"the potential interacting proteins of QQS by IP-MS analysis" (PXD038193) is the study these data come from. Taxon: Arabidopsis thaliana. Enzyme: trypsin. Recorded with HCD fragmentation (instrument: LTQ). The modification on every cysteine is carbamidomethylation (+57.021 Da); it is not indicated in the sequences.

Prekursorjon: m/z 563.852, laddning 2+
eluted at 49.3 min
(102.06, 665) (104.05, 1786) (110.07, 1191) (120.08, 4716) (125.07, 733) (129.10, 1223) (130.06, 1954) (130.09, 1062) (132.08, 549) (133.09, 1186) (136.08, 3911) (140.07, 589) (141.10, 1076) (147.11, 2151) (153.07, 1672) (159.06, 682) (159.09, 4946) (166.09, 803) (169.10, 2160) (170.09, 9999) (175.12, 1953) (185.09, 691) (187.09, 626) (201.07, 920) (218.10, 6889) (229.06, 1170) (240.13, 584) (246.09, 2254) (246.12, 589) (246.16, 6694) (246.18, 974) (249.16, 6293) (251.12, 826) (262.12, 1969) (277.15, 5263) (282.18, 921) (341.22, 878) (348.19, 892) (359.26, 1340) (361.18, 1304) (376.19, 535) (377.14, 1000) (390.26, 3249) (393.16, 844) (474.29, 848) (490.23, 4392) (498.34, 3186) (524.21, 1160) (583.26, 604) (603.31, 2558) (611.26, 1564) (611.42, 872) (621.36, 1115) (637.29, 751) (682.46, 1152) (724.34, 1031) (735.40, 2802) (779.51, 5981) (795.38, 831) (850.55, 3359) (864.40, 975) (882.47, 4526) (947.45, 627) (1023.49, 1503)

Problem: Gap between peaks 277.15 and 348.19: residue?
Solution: The residue mass of alanine (A) is 71.04, which matches the gap of 71.04.

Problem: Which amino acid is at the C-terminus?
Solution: Residue: arginine (R).

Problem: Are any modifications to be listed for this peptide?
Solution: None.

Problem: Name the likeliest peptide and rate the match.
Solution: IYAPALPLIR (confident, 99%)

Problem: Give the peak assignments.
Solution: 175.12 [y1]; 498.34 [y4]; 611.42 [y5]; 682.46 [y6]; 779.51 [y7]; 390.26 [y7++]; 850.55 [y8]; 277.15 [b2]; 348.19 [b3]; 249.16 [a2]; 240.13 [int(APA)]; 282.18 [int(PAL)]; 136.08 [immonium Y]

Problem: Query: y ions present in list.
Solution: y1, y4, y5, y6, y7 and y8.

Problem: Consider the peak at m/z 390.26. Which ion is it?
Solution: The ion y7++ accounts for m/z 390.26: the last 7 residues (PALPLIR), charge 2+.

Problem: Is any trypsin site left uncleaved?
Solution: None present.